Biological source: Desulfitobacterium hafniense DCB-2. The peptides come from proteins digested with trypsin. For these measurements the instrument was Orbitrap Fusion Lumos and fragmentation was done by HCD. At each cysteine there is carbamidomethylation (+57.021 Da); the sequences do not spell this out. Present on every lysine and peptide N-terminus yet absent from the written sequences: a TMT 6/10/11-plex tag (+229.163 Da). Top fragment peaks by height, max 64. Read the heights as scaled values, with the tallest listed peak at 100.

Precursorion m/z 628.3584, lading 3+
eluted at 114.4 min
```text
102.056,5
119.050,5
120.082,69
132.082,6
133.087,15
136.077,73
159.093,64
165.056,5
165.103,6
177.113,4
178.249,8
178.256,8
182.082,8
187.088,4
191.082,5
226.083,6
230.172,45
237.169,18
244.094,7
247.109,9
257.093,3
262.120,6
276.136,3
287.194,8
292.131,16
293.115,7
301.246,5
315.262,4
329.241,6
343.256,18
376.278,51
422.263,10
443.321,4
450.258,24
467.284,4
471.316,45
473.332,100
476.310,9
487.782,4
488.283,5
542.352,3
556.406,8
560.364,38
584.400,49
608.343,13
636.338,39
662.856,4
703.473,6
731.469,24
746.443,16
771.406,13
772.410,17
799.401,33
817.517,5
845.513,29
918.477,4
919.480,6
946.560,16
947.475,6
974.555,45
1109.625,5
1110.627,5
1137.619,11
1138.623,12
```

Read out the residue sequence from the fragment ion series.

A precursor at m/z 628.3584 with charge 3+ means a neutral mass of 1882.053 Da.

y series, read from the C-terminus, beginning at water plus a proton (19.018):
y1 376.278: +357.260 = K(+229.16)
y2 473.332: +97.054 = P
y3 560.364: +87.032 = S
y4 746.443: +186.079 = W
From the final y ion to the whole peptide (MH+): 1136.62 = residues not identified by this step

The b-ion series, read from the N-terminus, with a start of 1.007 (one proton):
b1 343.256: +342.249 = L/I with the terminal +229.16
b2 471.316: +128.060 = Q
b3 584.400: +113.084 = L/I
b4 731.469: +147.069 = F
b5 845.513: +114.044 = N
b6 974.555: +129.042 = E
b7 1137.619: +163.064 = Y

The match is the peptide LQLFNEYWSPK. Its calculated mass is 1882.039 Da. Caveat: nothing in these steps tells L from I.

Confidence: firm
Matched peaks: 102.06 is immonium E, 120.08 is immonium F, 136.08 is immonium Y, 159.09 is immonium W, 226.08 is int NE-H2O, 230.17 is intact tag, 237.17 is y2++, 244.09 is int NE, 262.12 is int FN, 293.12 is int EY, 315.26 is a1, 343.26 is b1, 376.28 is y1, 443.32 is a2, 471.32 is b2, 473.33 is y2, 542.35 is y3-H2O, 556.41 is a3, 560.36 is y3, 584.40 is b3, 703.47 is a4, 731.47 is b4, 746.44 is y4, 817.52 is a5, 845.51 is b5, 946.56 is a6, 974.56 is b6, 1109.63 is a7, 1110.63 is a7 isotope, 1137.62 is b7, 1138.62 is b7 isotope